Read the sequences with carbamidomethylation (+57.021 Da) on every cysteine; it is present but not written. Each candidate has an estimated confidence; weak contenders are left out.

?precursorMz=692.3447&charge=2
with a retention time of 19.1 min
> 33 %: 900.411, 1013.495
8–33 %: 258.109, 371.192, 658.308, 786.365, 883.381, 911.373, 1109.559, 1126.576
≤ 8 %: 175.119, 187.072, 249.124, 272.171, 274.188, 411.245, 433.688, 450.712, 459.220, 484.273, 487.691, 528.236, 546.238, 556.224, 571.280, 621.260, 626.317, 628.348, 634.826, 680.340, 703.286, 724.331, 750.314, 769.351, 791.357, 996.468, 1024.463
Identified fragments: y7 at 900.411; y8 at 1013.495; y9 at 1126.576; b3 at 258.109; y6 at 786.365; y7-NH3 at 883.381; b4 at 371.192; y5 at 658.308; y9-NH3 at 1109.559; y8-NH3 at 996.468; y4 at 571.280; b2 at 187.072; y6-NH3 at 769.351; y1 at 175.119; y11-NH3 2+ at 626.317; y7 2+ at 450.712; y3 at 411.245; y11 2+ at 634.826; b5 at 484.273; y2 at 274.188
Peptide call: [+27.9949]-SAALINQSCHVR
Est. probability: 0.90
Chemical formula: C56H94N20O19S
Share of listed intensity explained: 87%
Neutral mass: 1382.675 Da
Residues whose order the peaks leave open: none

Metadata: Organism(s): Chlamydomonas reinhardtii. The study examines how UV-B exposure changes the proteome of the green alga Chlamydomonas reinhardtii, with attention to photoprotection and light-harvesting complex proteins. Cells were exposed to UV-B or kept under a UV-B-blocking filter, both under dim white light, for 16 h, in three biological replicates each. The proteins had been digested by trypsin. Spectra from Q Exactive HF.